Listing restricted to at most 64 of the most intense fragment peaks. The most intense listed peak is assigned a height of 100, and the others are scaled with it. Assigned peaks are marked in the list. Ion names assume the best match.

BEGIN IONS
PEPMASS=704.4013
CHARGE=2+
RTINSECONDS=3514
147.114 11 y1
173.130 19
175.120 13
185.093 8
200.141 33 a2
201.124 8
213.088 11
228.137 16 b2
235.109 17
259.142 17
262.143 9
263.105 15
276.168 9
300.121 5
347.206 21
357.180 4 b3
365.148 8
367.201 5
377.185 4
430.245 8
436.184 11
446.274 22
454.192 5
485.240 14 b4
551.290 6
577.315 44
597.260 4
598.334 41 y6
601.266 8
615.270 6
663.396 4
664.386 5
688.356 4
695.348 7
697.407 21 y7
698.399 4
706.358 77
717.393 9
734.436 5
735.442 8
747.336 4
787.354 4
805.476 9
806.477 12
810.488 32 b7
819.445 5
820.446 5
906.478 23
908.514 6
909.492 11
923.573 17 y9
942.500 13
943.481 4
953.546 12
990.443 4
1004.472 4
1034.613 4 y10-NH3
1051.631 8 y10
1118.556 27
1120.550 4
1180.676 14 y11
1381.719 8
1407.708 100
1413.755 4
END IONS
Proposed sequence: (cam)-GLEQLLVGGSHLK
Probability: 70%
Runners-up: another sequence or form (30%)
Neutral mass: 1406.788 Da

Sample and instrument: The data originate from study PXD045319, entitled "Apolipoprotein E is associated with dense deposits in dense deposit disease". organism=Homo sapiens. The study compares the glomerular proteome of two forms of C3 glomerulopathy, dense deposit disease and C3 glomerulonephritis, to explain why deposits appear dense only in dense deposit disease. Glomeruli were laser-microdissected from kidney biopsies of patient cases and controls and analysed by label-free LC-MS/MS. FFPE kidney sections; glomeruli laser-microdissected, heat-extracted in Tris/zwittergent, reduced (TCEP), alkylated, trypsin/LysC digested; nanoLC C18 80-min gradient, DDA on Orbitrap Exploris 480 or Q Exactive HF. Digest: trypsin.